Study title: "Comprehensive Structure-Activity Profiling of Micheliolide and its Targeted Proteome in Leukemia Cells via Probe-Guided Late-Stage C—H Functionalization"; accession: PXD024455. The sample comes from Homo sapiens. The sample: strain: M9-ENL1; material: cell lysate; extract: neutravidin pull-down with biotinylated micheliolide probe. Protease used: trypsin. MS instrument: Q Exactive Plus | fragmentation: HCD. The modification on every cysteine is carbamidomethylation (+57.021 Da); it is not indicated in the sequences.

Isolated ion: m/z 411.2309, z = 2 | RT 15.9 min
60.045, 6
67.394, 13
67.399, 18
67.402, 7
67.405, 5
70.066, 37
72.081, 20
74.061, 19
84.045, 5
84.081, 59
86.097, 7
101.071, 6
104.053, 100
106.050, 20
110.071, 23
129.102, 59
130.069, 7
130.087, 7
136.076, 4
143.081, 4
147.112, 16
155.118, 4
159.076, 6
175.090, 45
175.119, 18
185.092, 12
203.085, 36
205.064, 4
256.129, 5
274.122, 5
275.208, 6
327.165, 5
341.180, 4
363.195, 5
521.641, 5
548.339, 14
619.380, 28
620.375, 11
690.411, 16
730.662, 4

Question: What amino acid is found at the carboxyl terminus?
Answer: Lysine, i.e. K.

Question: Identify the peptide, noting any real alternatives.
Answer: MAASSVKK, probability 99%

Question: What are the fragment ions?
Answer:
imm S 60.045
imm V 72.081
imm K-NH3 84.081
imm M 104.053
y1-H2O 129.102
y1-NH3 130.087
AA internal 143.081
y1 147.112
AS internal 159.076
a2 175.090
b2 203.085
b3 274.122
y2 275.208
y5 548.339
y6 619.380
y7 690.411

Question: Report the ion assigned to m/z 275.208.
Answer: The peak at m/z 275.208 is the ion y2, which here means the last 2 residues (KK), charge 1+.

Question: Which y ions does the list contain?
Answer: y1, y2, y5, y6 and y7.

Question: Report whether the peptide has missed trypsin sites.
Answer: 1, C-terminal to K7.

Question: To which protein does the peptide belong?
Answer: Myb-binding protein 1A (MYBBP1A, Q9BQG0), residues 253 to 260.